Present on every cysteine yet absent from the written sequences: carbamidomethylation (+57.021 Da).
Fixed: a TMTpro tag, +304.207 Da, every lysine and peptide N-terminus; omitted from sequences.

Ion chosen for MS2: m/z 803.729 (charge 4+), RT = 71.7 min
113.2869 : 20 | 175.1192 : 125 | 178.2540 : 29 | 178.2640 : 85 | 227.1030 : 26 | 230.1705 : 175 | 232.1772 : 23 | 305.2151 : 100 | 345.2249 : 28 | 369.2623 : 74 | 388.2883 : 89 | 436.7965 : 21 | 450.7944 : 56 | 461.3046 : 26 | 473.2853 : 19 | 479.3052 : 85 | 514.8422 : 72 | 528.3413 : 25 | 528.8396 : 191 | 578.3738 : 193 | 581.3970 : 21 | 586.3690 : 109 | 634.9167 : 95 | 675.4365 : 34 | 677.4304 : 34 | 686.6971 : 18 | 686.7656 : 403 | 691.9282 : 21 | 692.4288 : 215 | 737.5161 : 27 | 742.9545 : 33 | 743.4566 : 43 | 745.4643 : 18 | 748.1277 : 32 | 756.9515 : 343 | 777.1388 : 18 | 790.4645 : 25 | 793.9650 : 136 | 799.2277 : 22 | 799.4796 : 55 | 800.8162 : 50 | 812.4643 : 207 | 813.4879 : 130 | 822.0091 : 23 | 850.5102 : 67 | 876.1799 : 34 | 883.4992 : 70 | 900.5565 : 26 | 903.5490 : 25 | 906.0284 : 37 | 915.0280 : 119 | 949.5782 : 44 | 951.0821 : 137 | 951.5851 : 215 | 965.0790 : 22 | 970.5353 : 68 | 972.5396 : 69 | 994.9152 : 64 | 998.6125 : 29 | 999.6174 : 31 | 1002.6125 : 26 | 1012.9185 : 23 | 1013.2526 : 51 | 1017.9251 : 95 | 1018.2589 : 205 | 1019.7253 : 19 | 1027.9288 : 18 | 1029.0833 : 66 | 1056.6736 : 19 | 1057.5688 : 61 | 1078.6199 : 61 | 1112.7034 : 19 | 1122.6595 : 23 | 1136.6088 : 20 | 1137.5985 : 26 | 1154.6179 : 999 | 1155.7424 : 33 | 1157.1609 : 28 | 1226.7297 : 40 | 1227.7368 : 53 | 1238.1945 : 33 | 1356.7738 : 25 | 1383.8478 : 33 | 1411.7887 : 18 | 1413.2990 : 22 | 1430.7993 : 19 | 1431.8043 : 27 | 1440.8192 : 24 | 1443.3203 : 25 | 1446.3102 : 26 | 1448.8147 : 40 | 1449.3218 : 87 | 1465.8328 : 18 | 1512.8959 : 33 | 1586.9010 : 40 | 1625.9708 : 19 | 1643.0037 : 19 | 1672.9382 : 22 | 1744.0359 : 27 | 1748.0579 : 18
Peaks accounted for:
y1	175.1192
internal PE	227.1030
whole tag	305.2151
y3	345.2249
b1++	369.2623
b2++	450.7944
y4	473.2853
b3++	479.3052
b4++	528.8396
b5++	578.3738
y5	586.3690
b6++	634.9167
internal EIK	675.4365
b10+++	686.7656
b7++	692.4288
b1	737.5161
b12+++	748.1277
b8++	756.9515
b13+++	777.1388
internal DEIK	790.4645
y12++	793.9650
p-H2O++++	799.2277
p-NH3++++	799.4796
b14+++	800.8162
y7	812.4643
b9++	813.4879
y13++	850.5102
b16+++	876.1799
y8	883.4992
y14-H2O++	906.0284
y14++	915.0280
y9	970.5353
y15++	972.5396
y16++	1029.0833
b4	1056.6736
y10	1057.5688
y17++	1078.6199
y11-H2O	1136.6088
y11-NH3	1137.5985
y11	1154.6179
b5	1155.7424
y20++	1238.1945
b7	1383.8478
b8	1512.8959
b9	1625.9708
Peptide call: KYGVVLDEIKPSSAPELQAVR (confidence 0.99)
Mods: only the fixed ones; Calculated mass: 3210.8798 Da; Cleavages seen: 18 of 20; From protein: Coatomer subunit epsilon (Cope, O89079); Protein positions: 65-85; Measured neutral mass: 3210.887 Da

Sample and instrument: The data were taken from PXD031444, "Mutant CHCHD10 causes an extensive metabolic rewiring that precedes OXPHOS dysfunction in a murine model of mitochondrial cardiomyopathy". Source species: Mus musculus. enzyme=trypsin. Recorded with HCD fragmentation (instrument: Orbitrap Fusion Lumos).